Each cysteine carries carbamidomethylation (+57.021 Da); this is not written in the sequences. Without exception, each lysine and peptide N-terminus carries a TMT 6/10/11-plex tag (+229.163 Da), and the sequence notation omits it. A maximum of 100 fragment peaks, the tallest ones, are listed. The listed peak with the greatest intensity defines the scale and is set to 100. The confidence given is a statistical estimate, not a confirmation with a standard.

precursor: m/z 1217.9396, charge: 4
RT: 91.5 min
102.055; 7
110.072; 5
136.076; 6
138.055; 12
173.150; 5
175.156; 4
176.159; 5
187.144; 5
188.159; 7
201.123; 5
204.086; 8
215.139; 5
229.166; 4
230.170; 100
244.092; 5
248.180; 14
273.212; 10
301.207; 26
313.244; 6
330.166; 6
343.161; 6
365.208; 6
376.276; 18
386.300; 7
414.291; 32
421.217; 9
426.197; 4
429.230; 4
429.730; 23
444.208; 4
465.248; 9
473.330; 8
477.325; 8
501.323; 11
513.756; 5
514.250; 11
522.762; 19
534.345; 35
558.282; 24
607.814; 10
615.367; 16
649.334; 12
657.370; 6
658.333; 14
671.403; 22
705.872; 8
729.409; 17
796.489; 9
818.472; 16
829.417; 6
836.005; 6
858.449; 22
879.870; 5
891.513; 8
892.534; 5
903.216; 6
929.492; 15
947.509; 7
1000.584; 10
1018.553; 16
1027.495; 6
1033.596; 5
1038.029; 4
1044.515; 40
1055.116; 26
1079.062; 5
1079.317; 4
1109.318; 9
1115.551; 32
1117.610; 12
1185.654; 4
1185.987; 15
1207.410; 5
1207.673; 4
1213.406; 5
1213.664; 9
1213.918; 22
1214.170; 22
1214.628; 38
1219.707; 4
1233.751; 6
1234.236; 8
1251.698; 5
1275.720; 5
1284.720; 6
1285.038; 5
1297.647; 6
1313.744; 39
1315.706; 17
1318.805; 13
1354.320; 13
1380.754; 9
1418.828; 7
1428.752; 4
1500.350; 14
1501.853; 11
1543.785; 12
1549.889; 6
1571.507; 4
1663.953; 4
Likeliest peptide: AISNNEADAVTLDGGLVYEAGLKPNNLKPVVAEFHGTK, 90%
Calculated monoisotopic mass: 4867.6895 Da | Matched intensity: 72% | Cleavages seen: 30 of 37 | Taxon: Bos taurus | Precursor neutral mass: 4867.729 Da | Stretches of unproven order: T11-L12, G14-L16, G21-L22, P24-N26, P29-V30
Annotated peaks: 376.276 is y1, 477.325 is y2, 534.345 is y3, 671.403 is y4, 818.472 is y5, 947.509 is y6, 1018.553 is y7, 1117.610 is y8, 1313.744 is y10, 657.370 is y10++, 836.005 is y11++, 892.534 is y12++, 1055.116 is y15++, 1233.751 is y16++, 1318.805 is y18++, 1354.320 is y19++, 903.216 is y19+++, 1418.828 is y20++, 1500.350 is y21++, 1000.584 is y21+++, 1549.889 is y22++, 1033.596 is y22+++, 1109.318 is y25+++, 1275.720 is y30+++, 301.207 is b1, 414.291 is b2, 501.323 is b3, 615.367 is b4, 729.409 is b5, 858.449 is b6, 929.492 is b7, 1044.515 is b8, 1115.551 is b9, 1214.628 is b10, 1428.752 is b12, 1543.785 is b13, 1380.754 is b23++, 1185.987 is b28+++, 465.248 is y6-H2O++, 1027.495 is b8-NH3, 1297.647 is b11-H2O, 273.212 is a1, 386.300 is a2, 473.330 is a3, 1213.406 is prec-H2O++++, 1213.664 is prec-NH3++++, 187.144 is internal TL-CO, 201.123 is internal IS, 215.139 is internal TL, 244.092 is internal NE, 330.166 is internal TLD, 343.161 is internal LDGG, 796.489 is internal PNNLK, 102.055 is immonium E, 110.072 is immonium H, 136.076 is immonium Y, 230.170 is cleaved tag, 1213.918 is prec-NH3++++ M+1, 1214.170 is prec-NH3++++ M+2

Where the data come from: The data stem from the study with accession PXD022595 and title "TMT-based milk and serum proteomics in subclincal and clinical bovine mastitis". Sample: Bos taurus. Experimental condition: material: serum. Cleavage enzyme: trypsin. Recorded on Q Exactive.